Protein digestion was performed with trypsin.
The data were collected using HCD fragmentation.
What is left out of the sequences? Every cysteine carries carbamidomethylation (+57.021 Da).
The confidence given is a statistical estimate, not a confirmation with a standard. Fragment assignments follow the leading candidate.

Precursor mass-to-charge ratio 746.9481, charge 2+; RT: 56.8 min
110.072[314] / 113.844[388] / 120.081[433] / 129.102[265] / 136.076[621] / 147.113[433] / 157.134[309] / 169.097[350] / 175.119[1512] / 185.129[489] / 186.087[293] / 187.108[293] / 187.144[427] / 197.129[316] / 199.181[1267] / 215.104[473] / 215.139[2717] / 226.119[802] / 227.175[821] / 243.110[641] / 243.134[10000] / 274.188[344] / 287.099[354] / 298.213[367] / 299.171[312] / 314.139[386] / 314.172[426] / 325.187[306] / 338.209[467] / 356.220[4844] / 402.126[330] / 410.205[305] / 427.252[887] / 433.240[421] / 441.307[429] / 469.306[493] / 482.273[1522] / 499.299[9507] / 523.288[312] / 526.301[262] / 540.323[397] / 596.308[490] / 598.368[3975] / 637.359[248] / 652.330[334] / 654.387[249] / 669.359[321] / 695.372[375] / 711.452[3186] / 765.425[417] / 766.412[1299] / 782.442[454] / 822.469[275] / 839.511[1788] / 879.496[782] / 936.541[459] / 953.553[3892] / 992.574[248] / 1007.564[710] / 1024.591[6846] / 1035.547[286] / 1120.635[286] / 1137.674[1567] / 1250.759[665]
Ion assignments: 175.119: y1, 274.188: y2, 499.299: y4, 598.368: y5, 711.452: y6, 839.511: y7, 953.553: y8, 1024.591: y9, 1137.674: y10, 1250.759: y11, 243.134: b2, 356.220: b3, 469.306: b4, 654.387: b6, 782.442: b7, 482.273: y4-17, 1007.564: y9-17, 338.209: b3-18, 637.359: b6-17, 215.139: a2, 441.307: a4, 157.134: IA-28 internal, 185.129: IA internal, 186.087: AN internal, 197.129: VP internal, 199.181: LI-28 internal, 226.119: PQ internal, 227.175: LI internal, 243.110: NQ internal, 298.213: LIA internal, 299.171: IAN internal, 325.187: VPQ internal
Peptide: LELIANQIVPQVR [confident, 99%]
Modified residues: none
Formula: C67H117N19O19
Theoretical neutral mass: 1491.8773 Da
Precursor mass error: +2.9 ppm
Cleavages seen: 10 of 12
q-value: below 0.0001
Neutral mass: 1491.882 Da